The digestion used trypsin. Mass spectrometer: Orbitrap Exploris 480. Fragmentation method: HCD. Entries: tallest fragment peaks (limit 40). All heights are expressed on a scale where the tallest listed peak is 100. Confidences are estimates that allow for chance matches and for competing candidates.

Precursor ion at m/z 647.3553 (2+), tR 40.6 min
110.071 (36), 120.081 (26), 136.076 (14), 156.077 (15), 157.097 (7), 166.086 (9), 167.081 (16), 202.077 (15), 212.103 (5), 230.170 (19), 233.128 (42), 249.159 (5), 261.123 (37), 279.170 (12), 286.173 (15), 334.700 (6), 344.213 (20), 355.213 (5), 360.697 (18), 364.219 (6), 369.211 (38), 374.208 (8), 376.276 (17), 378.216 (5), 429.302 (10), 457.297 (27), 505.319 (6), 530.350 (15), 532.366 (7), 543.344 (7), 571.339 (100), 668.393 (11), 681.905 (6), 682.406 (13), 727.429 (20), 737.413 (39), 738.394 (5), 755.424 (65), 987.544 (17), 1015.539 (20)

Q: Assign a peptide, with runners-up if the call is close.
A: [TMT6plex]-NINPSPYLF
Probability: 0.99
Runners-up: none in contention

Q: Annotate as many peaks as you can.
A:
  571.339 b3
  755.424 b5
  233.128 int. PY-CO
  737.413 b5-H2O
  261.123 int. PY
  457.297 b2
  120.081 imm(F)
  1015.539 b7
  344.213 b1
  727.429 a5
  230.170 whole tag
  987.544 a7
  136.076 imm(Y)
  279.170 y2
  668.393 b4
  429.302 a2
  166.086 y1
  374.208 int. PYL
  543.344 a3
  212.103 int. NP
  738.394 b5-NH3

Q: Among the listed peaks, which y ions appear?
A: y1 and y2.